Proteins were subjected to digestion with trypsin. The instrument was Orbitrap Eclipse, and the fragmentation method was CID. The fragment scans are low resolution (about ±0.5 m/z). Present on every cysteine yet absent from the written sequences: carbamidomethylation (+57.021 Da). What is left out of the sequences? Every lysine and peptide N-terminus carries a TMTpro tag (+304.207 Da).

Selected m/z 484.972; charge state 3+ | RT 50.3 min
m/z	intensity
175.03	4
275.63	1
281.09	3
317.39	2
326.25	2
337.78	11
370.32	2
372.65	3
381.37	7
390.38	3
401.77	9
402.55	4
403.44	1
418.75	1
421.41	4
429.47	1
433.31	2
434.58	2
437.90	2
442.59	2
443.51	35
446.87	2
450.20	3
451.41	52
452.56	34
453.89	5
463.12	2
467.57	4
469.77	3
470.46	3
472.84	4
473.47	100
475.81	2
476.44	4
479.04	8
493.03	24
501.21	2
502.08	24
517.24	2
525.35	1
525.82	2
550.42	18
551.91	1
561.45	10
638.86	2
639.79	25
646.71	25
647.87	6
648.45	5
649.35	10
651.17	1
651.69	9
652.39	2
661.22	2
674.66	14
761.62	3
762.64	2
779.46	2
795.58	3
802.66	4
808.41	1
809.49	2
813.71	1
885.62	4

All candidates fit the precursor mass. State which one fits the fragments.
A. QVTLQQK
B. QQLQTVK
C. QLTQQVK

Chosen: B (QQLQTVK).

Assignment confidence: 99%
Annotated peaks: 337.78 b3^2+; 390.38 y4^2+; 401.77 b4^2+; 433.31 b1; 443.51 b5-H2O^2+; 451.41 y1; 479.04 p-H2O^3+; 493.03 b6-H2O^2+; 502.08 b6^2+ or y6-H2O^2+; 550.42 y2; 561.45 b2; 646.71 a3; 651.69 y3; 674.66 b3; 802.66 b4; 885.62 b5-H2O